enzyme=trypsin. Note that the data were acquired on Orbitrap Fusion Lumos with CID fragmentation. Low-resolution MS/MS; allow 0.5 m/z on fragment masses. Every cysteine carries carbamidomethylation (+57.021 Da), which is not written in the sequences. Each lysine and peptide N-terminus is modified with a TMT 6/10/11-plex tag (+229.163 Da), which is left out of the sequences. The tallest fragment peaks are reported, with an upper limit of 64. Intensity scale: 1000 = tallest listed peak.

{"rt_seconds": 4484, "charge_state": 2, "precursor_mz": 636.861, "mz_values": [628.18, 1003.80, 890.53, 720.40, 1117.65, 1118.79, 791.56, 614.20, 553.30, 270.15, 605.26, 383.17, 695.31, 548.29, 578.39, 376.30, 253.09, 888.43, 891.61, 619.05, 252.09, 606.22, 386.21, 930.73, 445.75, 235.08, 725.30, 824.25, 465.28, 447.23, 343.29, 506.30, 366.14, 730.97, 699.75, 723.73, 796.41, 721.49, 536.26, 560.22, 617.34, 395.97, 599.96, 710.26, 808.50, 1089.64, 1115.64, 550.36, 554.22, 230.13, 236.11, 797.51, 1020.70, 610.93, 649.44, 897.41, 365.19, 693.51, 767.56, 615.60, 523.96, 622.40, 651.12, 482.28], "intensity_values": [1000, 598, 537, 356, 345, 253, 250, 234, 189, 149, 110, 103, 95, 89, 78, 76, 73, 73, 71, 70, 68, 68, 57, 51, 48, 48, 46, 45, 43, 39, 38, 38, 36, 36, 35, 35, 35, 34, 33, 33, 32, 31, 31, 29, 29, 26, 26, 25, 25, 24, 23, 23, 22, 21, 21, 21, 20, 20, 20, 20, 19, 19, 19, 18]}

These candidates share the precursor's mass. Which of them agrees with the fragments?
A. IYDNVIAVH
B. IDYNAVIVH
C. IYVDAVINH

Result: C, IYVDAVINH. b and y ions matched to peaks: 7 for A, 5 for B and 15 for C.

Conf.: 99%
Assignments: p-18(2+) 628.18 | b7 1003.80 | b6 890.53 | b4 720.40 | b8 1117.65 | b8 iso1 1118.79 | b5 791.56 | y5 553.30 | y2 270.15 | b3 605.26 | y3 383.17 | y2-17 253.09 | b6 iso1 891.61 | y2-18 252.09 | y4-17 465.28 | b1 343.29 | b2 506.30 | y3-17 366.14 | b4 iso1 721.49 | y5-17 536.26 | a8 1089.64 | y5 iso1 554.22 | y3-18 365.19 | y4 482.28